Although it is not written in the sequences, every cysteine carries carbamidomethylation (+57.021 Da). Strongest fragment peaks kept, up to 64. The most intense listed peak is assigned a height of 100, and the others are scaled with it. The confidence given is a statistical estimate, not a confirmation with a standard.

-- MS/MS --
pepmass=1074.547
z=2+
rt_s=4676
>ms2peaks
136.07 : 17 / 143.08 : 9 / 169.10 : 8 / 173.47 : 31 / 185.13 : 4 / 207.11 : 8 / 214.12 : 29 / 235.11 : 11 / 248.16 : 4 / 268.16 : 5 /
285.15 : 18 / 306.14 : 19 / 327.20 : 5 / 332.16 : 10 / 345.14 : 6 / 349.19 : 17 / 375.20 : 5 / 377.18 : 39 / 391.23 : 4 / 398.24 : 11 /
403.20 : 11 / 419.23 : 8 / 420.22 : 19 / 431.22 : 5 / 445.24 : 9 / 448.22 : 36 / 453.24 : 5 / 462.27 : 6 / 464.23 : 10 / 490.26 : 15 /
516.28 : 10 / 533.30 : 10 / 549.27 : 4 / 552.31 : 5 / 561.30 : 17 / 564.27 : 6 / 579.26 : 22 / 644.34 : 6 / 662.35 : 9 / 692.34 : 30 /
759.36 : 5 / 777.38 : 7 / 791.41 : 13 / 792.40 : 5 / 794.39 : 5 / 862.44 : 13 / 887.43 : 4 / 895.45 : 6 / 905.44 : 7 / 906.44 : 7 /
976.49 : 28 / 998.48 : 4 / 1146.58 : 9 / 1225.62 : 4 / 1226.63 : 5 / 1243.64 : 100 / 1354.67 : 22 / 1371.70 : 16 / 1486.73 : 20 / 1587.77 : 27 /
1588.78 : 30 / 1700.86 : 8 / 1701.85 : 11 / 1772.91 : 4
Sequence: AAAYALTDQPAVNAVIDDTTK, secure, 99%
Bonds covered: 15 of 20 | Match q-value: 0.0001 | Organism: Labeo rohita
Assigned peaks: [(1243.64, "y12"), (377.18, "b4"), (448.22, "b5"), (1588.78, "y15 13C"), (692.34, "y6"), (214.12, "b3"), (976.49, "y9"), (1587.77, "y15"), (1354.67, "y13-NH3"), (579.26, "y5"), (1486.73, "y14"), (420.22, "a5"), (306.14, "internal AAY"), (285.15, "internal AVN"), (136.07, "imm(Y)"), (561.30, "b6"), (349.19, "a4"), (1371.70, "y13"), (791.41, "y7"), (862.44, "y8"), (235.11, "internal AY"), (398.24, "internal NAVI"), (464.23, "y4"), (533.30, "a6"), (662.35, "b7"), (143.08, "b2"), (1700.86, "y16"), (169.10, "internal PA"), (419.23, "internal AYAL"), (207.11, "internal AY-CO"), (777.38, "b8"), (906.44, "b9 13C"), (905.44, "b9"), (644.34, "b7-H2O"), (345.14, "internal TDQ"), (453.24, "internal PAVNA"), (794.39, "y15^2"), (552.31, "internal PAVNAV"), (759.36, "b8-H2O"), (1226.63, "y12-NH3"), (268.16, "internal PAV"), (887.43, "b9-H2O"), (185.13, "internal AL"), (248.16, "y2"), (1225.62, "y12-H2O")]

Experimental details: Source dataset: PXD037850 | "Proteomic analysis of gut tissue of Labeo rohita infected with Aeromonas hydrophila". Organism of origin: Labeo rohita. Proteomic comparison of intestine tissue of Labeo rohita (rohu) infected with Aeromonas hydrophila versus PBS-injected controls, sampled 48 hours after challenge. Label-free discovery proteomics on four pooled samples per group, with targeted SRM validation. SDS lysis, FASP trypsin digestion, C18 tip cleanup; 1 ug peptides on Easy-nLC 1200 with Orbitrap Fusion, 120 min gradient, DDA, label-free quantification. Sample conditions: material: intestine tissue; treatment: vehicle (PBS injection); time: 48 hours post infection. The protease here was trypsin. Which instrument and fragmentation? Orbitrap Fusion and HCD.